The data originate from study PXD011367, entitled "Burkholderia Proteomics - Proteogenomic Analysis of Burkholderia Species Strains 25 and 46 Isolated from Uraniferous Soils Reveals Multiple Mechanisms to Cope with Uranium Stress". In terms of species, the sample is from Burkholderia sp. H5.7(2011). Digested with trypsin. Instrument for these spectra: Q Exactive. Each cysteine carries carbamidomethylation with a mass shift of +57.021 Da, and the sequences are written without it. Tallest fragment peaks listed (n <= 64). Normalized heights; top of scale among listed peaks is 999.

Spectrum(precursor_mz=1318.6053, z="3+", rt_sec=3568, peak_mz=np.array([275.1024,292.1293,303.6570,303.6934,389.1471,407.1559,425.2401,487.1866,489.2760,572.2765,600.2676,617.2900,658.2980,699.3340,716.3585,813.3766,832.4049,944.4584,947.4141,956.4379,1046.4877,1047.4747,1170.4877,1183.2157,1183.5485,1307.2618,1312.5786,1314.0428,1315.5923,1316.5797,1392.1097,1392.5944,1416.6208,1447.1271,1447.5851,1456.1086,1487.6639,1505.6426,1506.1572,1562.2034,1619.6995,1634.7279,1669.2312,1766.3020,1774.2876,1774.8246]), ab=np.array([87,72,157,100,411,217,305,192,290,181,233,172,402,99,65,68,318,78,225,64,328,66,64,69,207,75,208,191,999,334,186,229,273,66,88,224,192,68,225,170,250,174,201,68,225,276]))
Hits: {"QYDPIVDLVQGVTADNYFGSVFATPGDVDNNDNSLR + a potassium ion in place of a proton (+37.956 Da) (site open)": "40%", "another sequence or form": "60%"}
Ion assignments:
275.1024  b2-17
292.1293  b2
389.1471  b3-18
407.1559  b3
425.2401  DPIV internal
487.1866  b4-17
489.2760  y4
600.2676  b5-17
617.2900  b5
658.2980  y12^2+
699.3340  b6-17
716.3585  b6
813.3766  b7-18
832.4049  y7
944.4584  b8
947.4141  y8
1046.4877  y9
1183.2157  y33^3+
1183.5485  y33^3+ isotope
1312.5786  p-18^3+
1314.0428  y24^2+
1315.5923  y12
1392.1097  y26^2+
1416.6208  y13
1447.1271  y27-18^2+
1456.1086  y27^2+
1487.6639  y14
1505.6426  y28^2+
1506.1572  y28^2+ isotope
1562.2034  y29^2+
1619.6995  y30^2+
1634.7279  y15
1669.2312  y31^2+
1774.2876  y33^2+